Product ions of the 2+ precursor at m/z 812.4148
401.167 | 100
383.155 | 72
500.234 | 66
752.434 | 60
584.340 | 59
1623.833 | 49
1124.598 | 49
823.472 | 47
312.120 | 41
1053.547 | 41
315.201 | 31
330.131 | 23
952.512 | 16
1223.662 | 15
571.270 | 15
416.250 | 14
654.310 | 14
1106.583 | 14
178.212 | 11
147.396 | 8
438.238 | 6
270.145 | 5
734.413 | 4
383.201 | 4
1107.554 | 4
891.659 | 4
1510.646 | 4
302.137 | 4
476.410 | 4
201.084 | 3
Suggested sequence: (ac)-ADTAVATEAPAPATPAK
Posterior probability: 99%
Competing matches: none
Formula: C70H114N18O26 | Bond coverage: 10 of 16 | Precursor neutral mass: 1622.815 Da | Order not fixed by the main ion series: A1-T3, P10-A11, P12-A13, P15-K17
Annotation:
201.084 a2
270.145 internal PAT
302.137 a3
312.120 b3-H2O
315.201 y3
330.131 b3
383.155 b4-H2O
401.167 b4
416.250 y4
438.238 internal PAPAT
500.234 b5
571.270 b6
584.340 y6
654.310 b7-H2O
734.413 y8-H2O
752.434 y8
823.472 y9
952.512 y10
1053.547 y11
1106.583 y12-H2O
1107.554 y12-NH3
1124.598 y12
1223.662 y13

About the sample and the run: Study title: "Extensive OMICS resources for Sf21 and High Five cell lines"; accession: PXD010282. Organisms in this study: Spodoptera frugiperda and Trichoplusia ni. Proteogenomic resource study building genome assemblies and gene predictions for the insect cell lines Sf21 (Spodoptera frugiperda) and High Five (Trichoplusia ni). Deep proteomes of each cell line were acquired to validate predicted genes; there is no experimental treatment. Sample details: strain: High Five; material: cells; extract: tryptic peptides, high pH reversed-phase prefractionated; method: MaxQuant Andromeda peak list, HCD FTMS. Digestion of the proteins employed trypsin. Fragment peaks have been charge-reduced to 1+ wherever their charge could be determined.